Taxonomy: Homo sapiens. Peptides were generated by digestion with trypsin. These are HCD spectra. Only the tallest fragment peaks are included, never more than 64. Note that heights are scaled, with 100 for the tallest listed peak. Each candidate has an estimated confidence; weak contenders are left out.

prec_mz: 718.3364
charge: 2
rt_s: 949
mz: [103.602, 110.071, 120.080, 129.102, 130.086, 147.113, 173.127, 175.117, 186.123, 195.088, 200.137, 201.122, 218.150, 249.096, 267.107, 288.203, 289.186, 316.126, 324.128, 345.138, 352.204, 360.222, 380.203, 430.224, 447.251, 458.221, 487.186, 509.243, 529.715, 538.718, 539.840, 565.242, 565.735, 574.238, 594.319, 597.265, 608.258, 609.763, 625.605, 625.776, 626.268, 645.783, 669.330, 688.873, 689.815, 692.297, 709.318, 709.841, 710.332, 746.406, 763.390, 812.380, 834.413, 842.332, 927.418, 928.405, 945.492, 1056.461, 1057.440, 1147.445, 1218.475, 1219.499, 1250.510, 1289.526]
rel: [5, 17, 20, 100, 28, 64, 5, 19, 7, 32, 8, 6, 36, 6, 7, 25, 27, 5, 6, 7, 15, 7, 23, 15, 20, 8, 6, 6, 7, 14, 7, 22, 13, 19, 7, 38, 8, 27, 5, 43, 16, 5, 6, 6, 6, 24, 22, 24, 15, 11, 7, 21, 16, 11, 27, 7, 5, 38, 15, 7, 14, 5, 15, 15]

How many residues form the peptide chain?
Residues: 14.

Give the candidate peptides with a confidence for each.
GKGHEDSMFSAAAK [high, 99%]

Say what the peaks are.
y1 +K (147.113); y2 +A (218.150); y3 +A (289.186); y4 +A (360.222); y5 +S (447.251); y6 +F (594.319); y8 +SM (812.380); y9 +D (927.418); y10 +E (1056.461); y11++ +H (597.265); y12++ +G (625.776); y13++ +K (689.815); b2 +GK (186.123); b4 +GH (380.203); b5 +E (509.243); b8 +DSM (842.332); b10++ +FS (538.718); b11++ +A (574.238); b12++ +A (609.763); b13 +A (1289.526); y1-H2O (129.102); y1-NH3 (130.086); y2-H2O (200.137); y2-NH3 (201.122); y5-NH3 (430.224); b10-H2O++ (529.715); b11-H2O++ (565.242); b11-NH3++ (565.735); a4 (352.204); precursor-H2O++ (709.318); internal GH (195.088); internal HE-H2O (249.096); internal HE (267.107); internal GHE (324.128); immonium H (110.071); immonium F (120.080)

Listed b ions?
b2, b4, b5, b8, b10, b11, b12 and b13.

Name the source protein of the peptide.
Protein SPATA31F1 (SPATA31F1, Q6ZU69), residues 1228 to 1241.

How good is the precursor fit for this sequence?
By calculation the m/z is 718.3354, which means an error of +1.5 ppm.

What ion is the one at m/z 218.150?
That's y2 at m/z 218.150, in other words the last 2 residues (AK), charge 1+.